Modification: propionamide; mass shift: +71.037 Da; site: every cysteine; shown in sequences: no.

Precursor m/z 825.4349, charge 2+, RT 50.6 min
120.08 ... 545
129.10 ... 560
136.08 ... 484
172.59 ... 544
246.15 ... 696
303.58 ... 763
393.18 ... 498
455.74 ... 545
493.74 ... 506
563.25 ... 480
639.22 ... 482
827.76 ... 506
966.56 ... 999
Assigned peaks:
- 966.56: b10
- 246.15: y2
- 393.18: y3
- 136.08: immonium Y
Possible peptides: {"IGSLKVGDPVYQM[Oxidation]VQ": "60%"}
Precursor neutral mass: 1648.855 Da

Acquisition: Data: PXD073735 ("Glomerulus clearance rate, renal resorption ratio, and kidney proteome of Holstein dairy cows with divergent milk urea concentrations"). The sample comes from Bos taurus. Conditions of this sample: strain: German Holstein; material: kidney cortex and medulla; medium: total mixed ration, 15% crude protein. Protein digestion was performed with trypsin. Spectra from Q Exactive HF.